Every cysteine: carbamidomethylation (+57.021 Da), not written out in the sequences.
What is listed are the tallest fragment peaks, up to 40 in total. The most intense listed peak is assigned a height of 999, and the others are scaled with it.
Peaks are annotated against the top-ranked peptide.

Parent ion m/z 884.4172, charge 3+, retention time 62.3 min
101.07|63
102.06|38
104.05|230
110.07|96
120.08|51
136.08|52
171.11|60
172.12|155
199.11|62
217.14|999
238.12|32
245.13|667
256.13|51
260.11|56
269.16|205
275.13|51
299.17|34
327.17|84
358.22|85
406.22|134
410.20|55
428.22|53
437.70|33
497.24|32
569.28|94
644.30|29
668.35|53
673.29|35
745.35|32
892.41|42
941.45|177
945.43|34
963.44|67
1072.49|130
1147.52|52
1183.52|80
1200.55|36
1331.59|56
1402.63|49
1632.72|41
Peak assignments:
269.16	y2
406.22	y3
569.28	y4
668.35	y5
941.45	y8
1072.49	y9
1200.55	y10
1331.59	y11
1402.63	y12
1632.72	y14
1147.52	y21(2+)
245.13	b2
358.22	b3
1183.52	y10-NH3
217.14	a2
171.11	int PT-CO
199.11	int PT
238.12	int PTG-H2O
256.13	int PTG
260.11	int MQ
275.13	int HH
327.17	int PTGA
428.22	int PTGAT
101.07	immonium Q
102.06	immonium E
104.05	immonium M
110.07	immonium H
120.08	immonium F
136.08	immonium Y
Likeliest peptide: MILPTGATSFTEAMQMGSEVYHHL, very high
Modifications: none | Molecular formula: C116H179N29O36S3 | Error: +2.6 ppm | Explained intensity: 88% | Backbone bonds with an ion: 12 of 23 | Specificity: one end was not made by the enzyme

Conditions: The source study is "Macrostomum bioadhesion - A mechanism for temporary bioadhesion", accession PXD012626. This sample is of Macrostomum lignano origin. Recorded for this sample: strain: DV1; material: tail tissue; extract: deglycosylated. The protease used was Lys-N. MS/MS on Q Exactive, fragmentation by HCD.